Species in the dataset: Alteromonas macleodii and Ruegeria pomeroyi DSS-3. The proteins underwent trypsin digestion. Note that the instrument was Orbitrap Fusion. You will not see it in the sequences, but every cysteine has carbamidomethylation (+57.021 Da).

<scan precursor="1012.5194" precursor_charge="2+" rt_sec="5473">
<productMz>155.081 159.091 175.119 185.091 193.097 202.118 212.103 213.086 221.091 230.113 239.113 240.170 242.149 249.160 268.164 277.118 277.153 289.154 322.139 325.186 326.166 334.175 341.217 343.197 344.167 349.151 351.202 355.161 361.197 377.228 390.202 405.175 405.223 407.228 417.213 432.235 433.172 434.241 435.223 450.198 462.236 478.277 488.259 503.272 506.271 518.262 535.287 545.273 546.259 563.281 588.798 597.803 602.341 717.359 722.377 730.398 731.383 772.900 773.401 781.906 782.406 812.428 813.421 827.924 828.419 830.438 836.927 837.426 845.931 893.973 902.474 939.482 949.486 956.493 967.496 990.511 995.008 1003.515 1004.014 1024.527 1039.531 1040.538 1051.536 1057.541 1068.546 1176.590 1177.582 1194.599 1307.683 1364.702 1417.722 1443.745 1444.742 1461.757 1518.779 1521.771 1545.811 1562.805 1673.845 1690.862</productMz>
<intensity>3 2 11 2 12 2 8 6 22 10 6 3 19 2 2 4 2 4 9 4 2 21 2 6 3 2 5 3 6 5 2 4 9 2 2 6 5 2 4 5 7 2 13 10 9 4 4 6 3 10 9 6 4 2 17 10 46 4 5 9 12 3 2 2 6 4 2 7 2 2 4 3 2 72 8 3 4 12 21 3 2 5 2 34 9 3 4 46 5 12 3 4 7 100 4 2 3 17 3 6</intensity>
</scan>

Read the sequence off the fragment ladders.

The precursor ion at m/z 1012.5194 carries charge 2+, so its neutral mass is 2023.024 Da.

From a start of water plus a proton (19.018), the y ions read from the C-terminal end:
y1 175.119: +156.101 = R
y2 361.197: +186.078 = W
y3 432.235: +71.038 = A
y4 503.272: +71.037 = A
y5 602.341: +99.069 = V
y6 730.398: +128.057 = Q
y8 956.493: +226.095 = possibly E + P (order not shown)
y9 1057.541: +101.048 = T
y10 1194.599: +137.058 = H
y11 1307.683: +113.084 = L/I
y12 1364.702: +57.019 = G
y13 1461.757: +97.055 = P
y14 1562.805: +101.048 = T
y15 1690.862: +128.057 = Q
Final y -> MH+: 333.17 = a gap of unknown composition

The b ions, taken from the N-terminus, build up from a proton (1.007):
b2 221.091: +220.084 = possibly G + Y (order not shown)
b3 334.175: +113.084 = L/I
b4 462.236: +128.061 = Q
b5 563.281: +101.045 = T
b7 717.359: +154.078 = possibly G + P (order not shown)
b8 830.438: +113.079 = L/I
b9 967.496: +137.058 = H
b10 1068.546: +101.050 = T
b 1521.771: +453.225 = a gap of unknown composition

Sequence with mass gaps: <gap 220.084>LQTPGLHT<gap 226.095>QVAAWR. I and L are not distinguished.

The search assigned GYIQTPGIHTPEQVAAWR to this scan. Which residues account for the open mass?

220.084: GY, 220.085 by calculation
226.095: PE, 226.095 by calculation
Its calculated mass is 2023.028 Da, and the precursor gives 2023.024.

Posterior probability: 99%
Annotation: 175.119 -> y1, 361.197 -> y2, 432.235 -> y3, 503.272 -> y4, 602.341 -> y5, 730.398 -> y6, 956.493 -> y8, 1057.541 -> y9, 1194.599 -> y10, 597.803 -> y10++, 1307.683 -> y11, 1364.702 -> y12, 1461.757 -> y13, 731.383 -> y13++, 1562.805 -> y14, 781.906 -> y14++, 1690.862 -> y15, 845.931 -> y15++, 902.474 -> y16++, 221.091 -> b2, 334.175 -> b3, 462.236 -> b4, 563.281 -> b5, 717.359 -> b7, 830.438 -> b8, 967.496 -> b9, 1068.546 -> b10, 1521.771 -> b14, 344.167 -> y2-NH3, 1039.531 -> y9-H2O, 1176.590 -> y10-H2O, 1177.582 -> y10-NH3, 588.798 -> y10-H2O++, 1443.745 -> y13-H2O, 1444.742 -> y13-NH3, 722.377 -> y13-H2O++, 772.900 -> y14-H2O++, 1673.845 -> y15-NH3, 836.927 -> y15-H2O++, 837.426 -> y15-NH3++, 545.273 -> b5-H2O, 546.259 -> b5-NH3, 812.428 -> b8-H2O, 949.486 -> b9-H2O, 193.097 -> a2, 434.241 -> a4, 535.287 -> a5, 1003.515 -> prec-H2O++, 1004.014 -> prec-NH3++, 155.081 -> internal PG, 202.118 -> internal QT-CO, 212.103 -> internal QT-H2O, 230.113 -> internal QT, 239.113 -> internal HT, 242.149 -> internal IQ, 249.160 -> internal YI-CO, 268.164 -> internal PGI, 277.153 -> internal YI, 325.186 -> internal IQT-H2O, 343.197 -> internal IQT, 355.161 -> internal PEQ, 405.223 -> internal PGIH, 506.271 -> internal PGIHT, 159.091 -> immonium W, 773.401 -> y14-H2O++ iso1, 782.406 -> y14++ iso1